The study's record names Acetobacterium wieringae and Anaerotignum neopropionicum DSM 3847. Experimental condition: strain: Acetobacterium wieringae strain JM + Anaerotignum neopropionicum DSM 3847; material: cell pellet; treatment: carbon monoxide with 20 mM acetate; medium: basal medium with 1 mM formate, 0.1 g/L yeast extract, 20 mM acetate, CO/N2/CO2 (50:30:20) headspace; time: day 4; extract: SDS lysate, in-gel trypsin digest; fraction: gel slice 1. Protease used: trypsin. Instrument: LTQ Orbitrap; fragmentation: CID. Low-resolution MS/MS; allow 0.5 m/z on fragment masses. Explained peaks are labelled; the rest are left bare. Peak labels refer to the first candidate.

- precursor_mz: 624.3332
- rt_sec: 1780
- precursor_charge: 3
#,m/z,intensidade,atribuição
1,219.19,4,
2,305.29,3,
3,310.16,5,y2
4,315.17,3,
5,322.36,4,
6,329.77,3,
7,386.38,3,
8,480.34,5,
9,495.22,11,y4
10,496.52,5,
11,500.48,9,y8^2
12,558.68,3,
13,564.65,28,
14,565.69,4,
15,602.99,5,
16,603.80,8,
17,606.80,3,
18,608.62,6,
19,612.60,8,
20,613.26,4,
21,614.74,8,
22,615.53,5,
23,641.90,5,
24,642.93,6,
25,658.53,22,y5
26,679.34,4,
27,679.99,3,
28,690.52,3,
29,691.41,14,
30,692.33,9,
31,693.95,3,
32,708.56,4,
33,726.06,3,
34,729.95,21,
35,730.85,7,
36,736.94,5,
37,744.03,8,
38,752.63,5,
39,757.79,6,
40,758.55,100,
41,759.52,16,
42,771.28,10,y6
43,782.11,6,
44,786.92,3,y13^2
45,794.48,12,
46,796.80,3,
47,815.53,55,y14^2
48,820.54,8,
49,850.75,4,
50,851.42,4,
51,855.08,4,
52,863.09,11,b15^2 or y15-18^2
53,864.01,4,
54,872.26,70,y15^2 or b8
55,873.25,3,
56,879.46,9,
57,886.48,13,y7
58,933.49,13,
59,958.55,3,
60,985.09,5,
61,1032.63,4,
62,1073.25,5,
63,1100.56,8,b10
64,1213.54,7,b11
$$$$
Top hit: KLGLTEDDLDLYGKYK (confidence 99%)
Modifications: none | Monoisotopic mass: 1869.9724 Da | Share of listed intensity explained: 35% | Bond coverage: 8 of 15 | Neutral mass: 1869.978 Da